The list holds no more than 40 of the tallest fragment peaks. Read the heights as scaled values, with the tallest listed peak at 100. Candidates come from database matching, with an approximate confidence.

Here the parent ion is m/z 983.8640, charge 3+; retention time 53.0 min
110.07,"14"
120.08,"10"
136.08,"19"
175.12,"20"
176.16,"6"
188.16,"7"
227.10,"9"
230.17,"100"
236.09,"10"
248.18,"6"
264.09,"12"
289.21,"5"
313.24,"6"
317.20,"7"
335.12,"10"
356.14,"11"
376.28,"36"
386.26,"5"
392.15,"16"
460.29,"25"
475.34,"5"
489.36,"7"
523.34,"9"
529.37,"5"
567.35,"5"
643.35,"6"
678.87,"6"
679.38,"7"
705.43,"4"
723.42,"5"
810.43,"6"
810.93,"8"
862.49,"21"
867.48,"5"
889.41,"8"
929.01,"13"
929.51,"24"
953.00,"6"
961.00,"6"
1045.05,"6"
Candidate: [TMT6plex]-YAGLK[Succinyl]PEELPTC[Carbamidomethyl]ESLK[TMT6plex]DTIAR
Reliability: very low
Observed mass: 2948.570 Da
Peak annotations: 175.12 is y1, 460.29 is y4, 810.43 is y12²⁺, 862.49 is b5, 136.08 is Imm-Y, 230.17 is intact tag, 810.93 is y12²⁺ 13C

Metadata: The sample comes from Mus musculus. The sample was digested using trypsin. Fragmentation by HCD; spectra measured on Q Exactive.